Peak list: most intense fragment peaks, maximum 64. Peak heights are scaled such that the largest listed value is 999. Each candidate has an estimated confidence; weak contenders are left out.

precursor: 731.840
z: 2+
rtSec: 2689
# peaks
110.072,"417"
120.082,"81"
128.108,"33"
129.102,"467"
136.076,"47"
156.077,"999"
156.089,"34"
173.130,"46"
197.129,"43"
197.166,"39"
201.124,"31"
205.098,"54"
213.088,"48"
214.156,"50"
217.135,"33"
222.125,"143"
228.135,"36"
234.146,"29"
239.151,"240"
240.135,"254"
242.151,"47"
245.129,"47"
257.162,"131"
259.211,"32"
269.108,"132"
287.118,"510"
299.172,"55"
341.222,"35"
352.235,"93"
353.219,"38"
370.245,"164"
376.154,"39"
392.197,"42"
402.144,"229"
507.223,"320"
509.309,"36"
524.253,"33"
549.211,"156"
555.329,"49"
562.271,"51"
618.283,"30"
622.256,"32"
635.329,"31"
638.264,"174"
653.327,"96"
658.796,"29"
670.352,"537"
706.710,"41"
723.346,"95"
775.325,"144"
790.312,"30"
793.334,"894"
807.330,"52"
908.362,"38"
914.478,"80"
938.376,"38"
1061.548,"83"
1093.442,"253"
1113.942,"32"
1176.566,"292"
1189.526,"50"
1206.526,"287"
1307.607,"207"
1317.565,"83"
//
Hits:
1) KQLGQDPFFDMH (99%)
Modifications: none
Formula: C66H95N17O19S
Calculated mass: 1461.6711 Da
Explained intensity: 82%
Fragment annotation:
156.077 y1+
793.334 y6+
670.352 b6+
287.118 y2+
110.072 immonium H
507.223 int. DPFF
1176.566 b10+
1206.526 y10+
240.135 b2-NH3+
1093.442 y9+
239.151 b2-H2O+
402.144 y3+
1307.607 b11+
638.264 int. PFFDM
370.245 b3+
549.211 y4+
775.325 y6-H2O+
269.108 y2-H2O+
257.162 b2+
653.327 b6-NH3+
352.235 b3-H2O+
1061.548 b9+
1317.565 y11-NH3+
120.082 immonium F
914.478 b8+
299.172 int. QLG
214.156 int. QL-CO
555.329 b5+
213.088 int. DP
242.151 int. QL
245.129 int. PF
392.197 int. PFF
908.362 y7+
353.219 b3-NH3+
217.135 int. PF-CO
658.796 y11-H2O++

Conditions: The sample originates from Homo sapiens. Peptides were fragmented with HCD.